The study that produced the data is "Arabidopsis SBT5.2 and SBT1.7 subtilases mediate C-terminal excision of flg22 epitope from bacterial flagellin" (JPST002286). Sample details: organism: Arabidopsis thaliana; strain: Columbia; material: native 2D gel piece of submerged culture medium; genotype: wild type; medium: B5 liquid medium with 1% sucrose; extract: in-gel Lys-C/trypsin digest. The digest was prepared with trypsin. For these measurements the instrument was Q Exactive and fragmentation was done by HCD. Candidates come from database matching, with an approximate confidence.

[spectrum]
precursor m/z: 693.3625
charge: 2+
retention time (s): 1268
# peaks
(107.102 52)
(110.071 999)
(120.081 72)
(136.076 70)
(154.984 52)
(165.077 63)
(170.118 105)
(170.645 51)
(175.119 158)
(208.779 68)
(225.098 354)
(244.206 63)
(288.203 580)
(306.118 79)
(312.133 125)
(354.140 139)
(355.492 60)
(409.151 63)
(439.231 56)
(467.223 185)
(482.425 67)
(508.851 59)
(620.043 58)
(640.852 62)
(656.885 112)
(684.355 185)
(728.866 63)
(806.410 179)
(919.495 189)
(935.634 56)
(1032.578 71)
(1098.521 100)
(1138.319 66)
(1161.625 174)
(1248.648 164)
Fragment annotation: y1 +R 175.12 | y2 +I 288.20 | y7 806.41 | y8 +L 919.50 | y9 +I 1032.58 | y10 +E 1161.63 | y11 +S 1248.65 | b2 +HS 225.10 | b3 +E 354.14 | b4 +I 467.22 | b10 1098.52 | a4 439.23 | parent-18^2+ 684.36 | immonium H 110.07 | immonium F 120.08
Likeliest peptide: HSEILFANADIR (99%)
PTMs: none | Calculated mass: 1384.7099 Da | Precursor mass error: +0.4 ppm | Matched intensity: 72% | Bonds covered: 7 of 11